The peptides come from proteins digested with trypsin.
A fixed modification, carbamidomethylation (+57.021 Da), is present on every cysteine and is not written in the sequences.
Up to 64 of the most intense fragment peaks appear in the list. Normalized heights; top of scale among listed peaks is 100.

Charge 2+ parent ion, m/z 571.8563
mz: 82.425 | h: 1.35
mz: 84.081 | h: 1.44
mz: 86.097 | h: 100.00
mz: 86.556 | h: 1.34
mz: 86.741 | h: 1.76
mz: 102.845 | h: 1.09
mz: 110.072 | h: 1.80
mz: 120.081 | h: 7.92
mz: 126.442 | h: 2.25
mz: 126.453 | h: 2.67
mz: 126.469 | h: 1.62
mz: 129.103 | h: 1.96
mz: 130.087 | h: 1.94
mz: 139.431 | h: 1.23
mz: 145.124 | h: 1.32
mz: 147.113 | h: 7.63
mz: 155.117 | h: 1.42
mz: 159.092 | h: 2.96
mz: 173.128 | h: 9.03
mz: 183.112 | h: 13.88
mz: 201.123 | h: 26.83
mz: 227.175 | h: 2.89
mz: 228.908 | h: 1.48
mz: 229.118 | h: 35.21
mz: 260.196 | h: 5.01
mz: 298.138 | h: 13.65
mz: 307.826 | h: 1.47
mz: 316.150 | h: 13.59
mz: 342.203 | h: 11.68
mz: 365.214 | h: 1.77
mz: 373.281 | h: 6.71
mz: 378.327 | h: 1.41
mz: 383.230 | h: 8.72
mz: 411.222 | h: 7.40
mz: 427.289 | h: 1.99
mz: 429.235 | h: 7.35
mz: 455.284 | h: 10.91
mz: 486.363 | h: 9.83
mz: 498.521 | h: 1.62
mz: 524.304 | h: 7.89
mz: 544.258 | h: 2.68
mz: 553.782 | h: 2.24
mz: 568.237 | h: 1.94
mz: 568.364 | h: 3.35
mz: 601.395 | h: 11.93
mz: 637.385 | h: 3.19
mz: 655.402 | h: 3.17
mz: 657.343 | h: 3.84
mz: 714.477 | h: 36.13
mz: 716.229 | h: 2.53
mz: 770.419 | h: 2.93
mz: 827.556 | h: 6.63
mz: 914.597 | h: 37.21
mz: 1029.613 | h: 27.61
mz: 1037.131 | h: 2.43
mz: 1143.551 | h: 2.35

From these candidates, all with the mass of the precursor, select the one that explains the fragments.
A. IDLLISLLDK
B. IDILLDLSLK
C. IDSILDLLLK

Answer: C
Matched b and y ions per candidate: 8 for A, 8 for B and 14 for C.

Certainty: very high
Peak annotations: 84.081 (immonium K-NH3), 86.097 (immonium L/I), 129.103 (y(1)-H2O), 130.087 (y(1)-NH3), 147.113 (y(1)), 201.123 (a(2)), 227.175 (int(IL)), 229.118 (b(2)), 260.196 (y(2)), 298.138 (b(3)-H2O), 316.150 (b(3)), 342.203 (int(ILD)), 373.281 (y(3)), 411.222 (b(4)-H2O), 429.235 (b(4)), 455.284 (int(ILDL)), 486.363 (y(4)), 524.304 (b(5)-H2O), 601.395 (y(5)), 657.343 (b(6)), 714.477 (y(6)), 770.419 (b(7)), 827.556 (y(7)), 914.597 (y(8)), 1029.613 (y(9))